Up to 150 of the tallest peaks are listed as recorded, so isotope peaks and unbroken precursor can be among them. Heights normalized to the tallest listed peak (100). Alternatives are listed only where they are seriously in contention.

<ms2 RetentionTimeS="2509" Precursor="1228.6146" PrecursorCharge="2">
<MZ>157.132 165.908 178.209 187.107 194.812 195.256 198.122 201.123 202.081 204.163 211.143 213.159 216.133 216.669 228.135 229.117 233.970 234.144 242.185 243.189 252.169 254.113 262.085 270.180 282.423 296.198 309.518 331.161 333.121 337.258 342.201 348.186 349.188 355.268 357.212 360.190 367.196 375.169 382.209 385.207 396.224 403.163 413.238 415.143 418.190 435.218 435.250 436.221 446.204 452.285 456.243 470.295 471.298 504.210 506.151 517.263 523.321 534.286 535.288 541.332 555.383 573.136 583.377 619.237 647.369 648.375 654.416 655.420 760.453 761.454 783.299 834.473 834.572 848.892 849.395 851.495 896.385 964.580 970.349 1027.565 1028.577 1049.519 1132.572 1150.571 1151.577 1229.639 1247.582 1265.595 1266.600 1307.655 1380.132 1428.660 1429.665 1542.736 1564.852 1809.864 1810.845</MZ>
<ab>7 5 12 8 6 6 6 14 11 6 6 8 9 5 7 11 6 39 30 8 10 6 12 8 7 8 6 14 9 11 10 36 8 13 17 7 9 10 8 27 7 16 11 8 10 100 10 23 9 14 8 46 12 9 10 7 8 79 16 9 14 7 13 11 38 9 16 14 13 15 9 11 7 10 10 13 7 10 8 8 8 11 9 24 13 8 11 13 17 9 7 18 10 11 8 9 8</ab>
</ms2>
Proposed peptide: LKLDIANM(+15.99)LYDTC(+57.02)ELIVSNSK [high]
Chemical formula: C106H178N26O36S2
Bonds covered: 15 of 20
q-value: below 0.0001
Source protein: Protein translocase subunit SecA (secA, A5F9W6)
Organism: Flavobacterium johnsoniae
Measured neutral mass: 2455.215 Da
Residues the ladder does not order: L1-K2, N7-L9, C13-E14, S20-K21
Annotation:
435.218,y4
534.286,y5
470.295,b4
234.144,y2
647.369,y6
348.186,y3
242.185,b2
1150.571,y10
436.221,y4 isotope
1428.660,y12
1266.600,y11 isotope
357.212,internal KLD
403.163,internal C(+57.02)EL
535.288,y5 isotope
654.416,b6
331.161,y3-NH3
201.123,internal LD-CO
555.383,a5
452.285,b4-H2O
760.453,y7
851.495,b8-CH4SO
355.268,b3
583.377,b5
1151.577,y10 isotope
1265.595,y11
471.298,b4 isotope
262.085,internal NM(+15.99)
229.117,internal LD
1049.519,y9
337.258,b3-H2O
1247.582,y11-H2O
413.238,internal LDIA
202.081,internal SN
418.190,y4-NH3
342.201,internal LDI
375.169,internal NM(+15.99)L
848.892,b14++
1429.665,y12 isotope
506.151,internal DTC(+57.02)E
849.395,b14++ isotope
964.580,b9-CH4SO
648.375,y6 isotope
216.133,y2-H2O
1809.864,b15
333.121,internal ANM(+15.99)
446.204,internal IANM(+15.99)
504.210,internal TC(+57.02)EL
243.189,b2 isotope
187.107,internal VS
213.159,internal IV
349.188,y3 isotope
517.263,y5-NH3

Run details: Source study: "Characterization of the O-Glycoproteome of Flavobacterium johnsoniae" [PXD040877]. The sample material stems from Flavobacterium johnsoniae UW101. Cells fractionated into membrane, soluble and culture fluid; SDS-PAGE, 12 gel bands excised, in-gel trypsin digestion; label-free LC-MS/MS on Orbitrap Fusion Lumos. Experimental condition: strain: UW101; material: soluble fraction; extract: SDS-PAGE gel bands, trypsin digest. The proteins were cleaved with trypsin. Run on Orbitrap Fusion Lumos.